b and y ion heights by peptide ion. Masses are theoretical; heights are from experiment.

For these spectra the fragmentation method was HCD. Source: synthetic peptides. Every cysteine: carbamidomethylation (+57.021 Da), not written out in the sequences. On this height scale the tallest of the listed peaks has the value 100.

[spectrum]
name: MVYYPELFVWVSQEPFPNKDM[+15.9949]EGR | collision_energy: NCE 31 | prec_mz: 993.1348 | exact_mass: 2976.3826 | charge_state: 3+
m/z	norm. int.	Annotation
175.12	2	y1
231.12	100	b2
232.14	6	y2
361.18	2	y3
376.17	4	y6(2+)
394.18	71	b3
481.72	4	y8(2+)
508.22	12	y4
557.24	3	b4
603.78	6	y10(2+)
623.25	5	y5
668.30	2	y11(2+)
732.33	1	y12(2+)
751.34	3	y6
775.85	11	y13(2+)
825.38	5	y14(2+)
865.38	1	y7
918.42	16	y15(2+)
962.44	18	y8
967.96	10	y16(2+)
1041.49	8	y17(2+)
1043.49	2	b8
1098.03	7	y18(2+)
1109.50	3	y9
1142.56	25	b9
1162.55	3	y19(2+)
1206.56	40	y10
1211.08	34	y20(2+)
1292.61	3	y21(2+)
1335.60	7	y11
1374.14	3	y22(2+)
1463.66	3	y12
1550.69	15	y13
1649.76	6	y14
1771.84	7	b14

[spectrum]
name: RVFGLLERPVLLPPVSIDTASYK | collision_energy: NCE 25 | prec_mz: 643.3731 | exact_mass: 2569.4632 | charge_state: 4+
m/z	norm. int.	Annotation
147.11	2	y1
397.21	1	y3
442.72	1	y8(2+)
465.29	2	b12(3+)
497.65	6	b13(3+)
569.29	3	y5
584.35	2	b10(2+)
589.31	36	y11(2+)
640.90	16	b11(2+)
684.32	9	y6
697.44	100	b12(2+)
745.96	2	b13(2+)
797.40	2	y7
844.02	6	b15(2+)
884.44	18	y8
887.54	5	b16(2+)
983.50	4	y9
1080.56	9	y10
1177.61	2	y11

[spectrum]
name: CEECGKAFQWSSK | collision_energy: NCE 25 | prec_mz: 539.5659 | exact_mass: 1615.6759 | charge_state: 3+
m/z	norm. int.	Annotation
147.11	6	y1
234.14	5	y2
290.08	28	b2
321.18	7	y3
382.64	2	b6(2+)
391.70	5	y6(2+)
418.16	6	b7(2+)
419.12	8	b3
427.21	2	y7(2+)
491.69	3	b8(2+)
507.26	14	y4
519.77	19	y9(2+)
599.79	37	y10(2+)
635.31	11	y5
664.31	100	y11(2+)
728.83	29	y12(2+)
764.27	2	b6
782.38	13	y6
835.31	2	b7
853.42	19	y7